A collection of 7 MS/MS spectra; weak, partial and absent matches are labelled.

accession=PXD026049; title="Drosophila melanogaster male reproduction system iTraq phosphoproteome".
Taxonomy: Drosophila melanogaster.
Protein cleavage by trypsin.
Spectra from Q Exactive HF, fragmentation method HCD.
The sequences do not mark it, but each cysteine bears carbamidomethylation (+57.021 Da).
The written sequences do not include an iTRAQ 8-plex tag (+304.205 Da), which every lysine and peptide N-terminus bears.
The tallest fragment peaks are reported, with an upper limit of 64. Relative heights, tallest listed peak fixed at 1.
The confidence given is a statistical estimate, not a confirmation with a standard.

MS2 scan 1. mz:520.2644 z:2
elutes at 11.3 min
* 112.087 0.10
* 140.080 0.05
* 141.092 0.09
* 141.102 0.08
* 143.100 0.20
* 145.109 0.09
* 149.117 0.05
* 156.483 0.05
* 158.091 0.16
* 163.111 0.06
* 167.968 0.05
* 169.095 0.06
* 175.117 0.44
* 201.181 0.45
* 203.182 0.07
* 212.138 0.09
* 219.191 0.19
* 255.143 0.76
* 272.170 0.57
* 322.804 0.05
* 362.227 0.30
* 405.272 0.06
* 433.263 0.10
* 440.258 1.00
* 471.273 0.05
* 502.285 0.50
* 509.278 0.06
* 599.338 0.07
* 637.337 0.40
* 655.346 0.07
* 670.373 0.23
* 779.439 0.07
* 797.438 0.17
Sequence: GAS(ph)PAPR 85%
Chemical formula: C34[13C]7H71N13[15N]O15P | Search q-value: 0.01 | Observed mass: 1038.514 Da | Stretches of unproven order: G1-A2, P4-A5
Peaks accounted for: {"112.09": "imm(R-17)", "158.09": "y1-17", "175.12": "y1", "255.14": "y2-17", "272.17": "y2", "405.27": "a2", "433.26": "b2", "440.26": "y4", "471.27": "precursor-98^2", "502.29": "b3-98", "509.28": "y5-98", "599.34": "b4-98", "670.37": "b5-98"}

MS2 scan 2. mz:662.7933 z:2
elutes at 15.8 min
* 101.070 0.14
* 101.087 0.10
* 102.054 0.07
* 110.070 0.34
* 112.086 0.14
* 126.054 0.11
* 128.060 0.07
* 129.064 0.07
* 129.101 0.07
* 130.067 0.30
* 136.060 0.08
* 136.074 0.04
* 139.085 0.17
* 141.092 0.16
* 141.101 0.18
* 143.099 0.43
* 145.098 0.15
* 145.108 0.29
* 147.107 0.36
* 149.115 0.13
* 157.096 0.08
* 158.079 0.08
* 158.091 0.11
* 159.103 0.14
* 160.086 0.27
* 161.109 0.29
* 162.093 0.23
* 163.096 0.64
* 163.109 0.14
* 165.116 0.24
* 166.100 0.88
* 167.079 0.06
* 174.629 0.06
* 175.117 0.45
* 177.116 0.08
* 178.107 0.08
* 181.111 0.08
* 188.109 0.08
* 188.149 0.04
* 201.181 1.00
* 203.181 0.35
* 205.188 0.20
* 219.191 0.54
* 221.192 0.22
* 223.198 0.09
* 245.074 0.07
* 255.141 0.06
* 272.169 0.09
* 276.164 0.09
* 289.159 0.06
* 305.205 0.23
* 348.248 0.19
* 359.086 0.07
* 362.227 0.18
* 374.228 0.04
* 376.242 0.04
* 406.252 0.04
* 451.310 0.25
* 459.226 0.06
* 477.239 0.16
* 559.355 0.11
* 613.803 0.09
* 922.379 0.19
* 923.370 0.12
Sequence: GFGS(ph)DSNTR 35%
Observed mass: 1323.572 Da
Peaks accounted for: {"112.09": "imm(R-17)", "158.09": "y1-17", "175.12": "y1", "276.16": "y2", "362.23": "b1", "459.23": "y4-18", "477.24": "y4", "613.80": "precursor-98^2"}

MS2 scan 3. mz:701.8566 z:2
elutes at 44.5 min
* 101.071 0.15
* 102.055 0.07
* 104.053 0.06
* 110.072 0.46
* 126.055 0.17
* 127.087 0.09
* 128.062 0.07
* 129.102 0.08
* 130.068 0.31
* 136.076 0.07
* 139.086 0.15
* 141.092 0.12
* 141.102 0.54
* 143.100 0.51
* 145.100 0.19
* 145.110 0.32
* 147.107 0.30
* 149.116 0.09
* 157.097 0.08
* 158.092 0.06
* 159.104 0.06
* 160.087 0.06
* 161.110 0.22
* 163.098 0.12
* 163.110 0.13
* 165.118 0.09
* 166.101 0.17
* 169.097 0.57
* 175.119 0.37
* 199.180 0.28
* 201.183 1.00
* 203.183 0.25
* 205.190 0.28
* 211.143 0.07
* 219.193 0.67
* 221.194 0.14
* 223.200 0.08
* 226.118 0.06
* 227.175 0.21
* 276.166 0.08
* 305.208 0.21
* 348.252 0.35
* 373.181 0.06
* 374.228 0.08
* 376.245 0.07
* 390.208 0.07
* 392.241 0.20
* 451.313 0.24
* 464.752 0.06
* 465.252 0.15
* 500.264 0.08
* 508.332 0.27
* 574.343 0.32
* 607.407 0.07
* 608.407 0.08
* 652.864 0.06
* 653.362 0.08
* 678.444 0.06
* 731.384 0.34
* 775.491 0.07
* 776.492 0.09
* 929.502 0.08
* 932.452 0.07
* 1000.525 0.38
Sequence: SIS(ph)PLMNTR 80%
Observed mass: 1401.699 Da
Peaks accounted for: {"104.05": "imm(M)", "158.09": "y1-17", "175.12": "y1", "276.17": "y2", "373.18": "y3-17", "390.21": "y3", "392.24": "b1", "574.34": "b3-98", "652.86": "precursor-98^2", "653.36": "precursor-98^2 isotope", "731.38": "y6"}

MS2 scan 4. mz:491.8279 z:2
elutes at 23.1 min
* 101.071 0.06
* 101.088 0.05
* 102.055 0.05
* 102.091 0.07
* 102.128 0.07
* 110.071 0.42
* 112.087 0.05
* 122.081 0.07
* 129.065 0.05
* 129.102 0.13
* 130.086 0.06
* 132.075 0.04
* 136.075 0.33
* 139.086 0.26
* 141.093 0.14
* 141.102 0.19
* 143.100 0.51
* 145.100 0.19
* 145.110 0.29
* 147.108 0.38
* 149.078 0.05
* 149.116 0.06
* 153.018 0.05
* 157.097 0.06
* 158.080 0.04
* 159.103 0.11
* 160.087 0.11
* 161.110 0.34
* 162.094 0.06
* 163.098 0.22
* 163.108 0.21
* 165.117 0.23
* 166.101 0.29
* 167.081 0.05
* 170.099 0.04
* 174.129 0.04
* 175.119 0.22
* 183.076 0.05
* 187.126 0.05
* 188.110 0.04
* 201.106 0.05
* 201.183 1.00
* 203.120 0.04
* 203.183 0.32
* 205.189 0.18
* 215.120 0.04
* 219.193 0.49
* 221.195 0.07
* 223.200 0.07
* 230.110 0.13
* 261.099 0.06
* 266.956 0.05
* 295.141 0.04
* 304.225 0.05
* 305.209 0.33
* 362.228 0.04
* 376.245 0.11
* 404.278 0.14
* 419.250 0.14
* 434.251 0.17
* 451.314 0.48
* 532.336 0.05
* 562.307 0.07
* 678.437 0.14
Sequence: unassigned
Observed mass: 981.641 Da

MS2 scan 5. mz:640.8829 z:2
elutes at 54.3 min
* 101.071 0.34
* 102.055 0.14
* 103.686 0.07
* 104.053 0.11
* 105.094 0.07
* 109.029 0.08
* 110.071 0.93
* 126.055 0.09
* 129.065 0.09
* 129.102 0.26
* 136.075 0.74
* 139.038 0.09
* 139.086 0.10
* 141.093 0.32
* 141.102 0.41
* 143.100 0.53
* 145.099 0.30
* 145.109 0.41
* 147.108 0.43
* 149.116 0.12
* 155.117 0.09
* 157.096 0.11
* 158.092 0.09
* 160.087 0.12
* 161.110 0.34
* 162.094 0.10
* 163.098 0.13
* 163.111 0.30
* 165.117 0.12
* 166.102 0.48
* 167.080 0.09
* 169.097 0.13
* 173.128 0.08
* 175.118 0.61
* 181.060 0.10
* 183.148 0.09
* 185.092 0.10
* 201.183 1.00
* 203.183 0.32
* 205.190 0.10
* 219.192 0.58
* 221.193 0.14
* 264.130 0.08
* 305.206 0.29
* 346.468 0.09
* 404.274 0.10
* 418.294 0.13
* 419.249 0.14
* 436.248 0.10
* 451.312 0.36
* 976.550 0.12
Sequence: unknown
Observed mass: 1279.751 Da

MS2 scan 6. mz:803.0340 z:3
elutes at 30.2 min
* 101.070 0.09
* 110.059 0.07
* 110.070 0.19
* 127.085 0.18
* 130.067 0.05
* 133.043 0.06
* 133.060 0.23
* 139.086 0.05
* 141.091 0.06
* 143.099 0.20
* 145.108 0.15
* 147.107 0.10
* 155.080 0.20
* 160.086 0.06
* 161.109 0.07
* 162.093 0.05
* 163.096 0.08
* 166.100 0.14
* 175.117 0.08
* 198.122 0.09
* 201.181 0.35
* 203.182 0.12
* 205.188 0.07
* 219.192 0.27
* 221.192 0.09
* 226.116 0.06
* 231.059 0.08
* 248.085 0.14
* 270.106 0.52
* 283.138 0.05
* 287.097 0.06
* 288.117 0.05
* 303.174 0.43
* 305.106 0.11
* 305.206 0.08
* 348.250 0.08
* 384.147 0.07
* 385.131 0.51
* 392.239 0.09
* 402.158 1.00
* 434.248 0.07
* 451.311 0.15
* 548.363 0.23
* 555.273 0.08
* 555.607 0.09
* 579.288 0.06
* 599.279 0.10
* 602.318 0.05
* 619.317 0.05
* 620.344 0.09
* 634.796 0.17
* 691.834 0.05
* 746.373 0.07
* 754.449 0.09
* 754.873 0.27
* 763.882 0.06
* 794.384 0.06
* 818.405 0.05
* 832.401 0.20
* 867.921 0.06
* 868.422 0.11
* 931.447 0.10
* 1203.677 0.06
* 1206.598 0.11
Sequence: unidentified
Observed mass: 2406.080 Da

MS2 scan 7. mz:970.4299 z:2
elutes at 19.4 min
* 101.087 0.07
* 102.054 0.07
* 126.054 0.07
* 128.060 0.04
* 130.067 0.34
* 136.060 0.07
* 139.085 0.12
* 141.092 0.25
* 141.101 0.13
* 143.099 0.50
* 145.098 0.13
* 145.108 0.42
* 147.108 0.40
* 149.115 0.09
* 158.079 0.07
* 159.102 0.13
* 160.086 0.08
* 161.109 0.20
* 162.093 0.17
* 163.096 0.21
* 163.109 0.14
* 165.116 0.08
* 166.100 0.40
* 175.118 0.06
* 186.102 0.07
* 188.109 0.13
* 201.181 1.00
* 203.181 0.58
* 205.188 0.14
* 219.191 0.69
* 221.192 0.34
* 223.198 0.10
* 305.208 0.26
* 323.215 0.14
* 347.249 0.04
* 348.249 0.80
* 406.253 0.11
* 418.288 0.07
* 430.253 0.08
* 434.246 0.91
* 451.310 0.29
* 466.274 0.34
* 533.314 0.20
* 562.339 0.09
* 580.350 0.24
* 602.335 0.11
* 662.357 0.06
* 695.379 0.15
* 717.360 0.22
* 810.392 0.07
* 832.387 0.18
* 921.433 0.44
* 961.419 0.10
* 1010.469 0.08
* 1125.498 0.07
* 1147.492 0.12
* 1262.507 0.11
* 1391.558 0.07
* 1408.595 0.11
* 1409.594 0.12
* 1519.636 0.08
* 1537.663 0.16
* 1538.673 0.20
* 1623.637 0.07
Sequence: EVS(ph)DDEADDEK 85%
Chemical formula: C62[13C]14H123N18[15N]2O36P | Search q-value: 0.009 | Protein match: Heat shock protein 83 (Hsp83, P02828) | Observed mass: 1938.845 Da | Stretches of unproven order: E1-V2, S3-D8
Peaks accounted for: {"102.05": "imm(E)", "406.25": "a1", "451.31": "y1", "533.31": "b2", "562.34": "y2-18", "580.35": "y2", "602.34": "b3-98", "695.38": "y3", "717.36": "b4-98", "832.39": "b5-98", "921.43": "precursor-98^2", "961.42": "precursor-18^2", "1147.49": "b8-98", "1391.56": "b10-98"}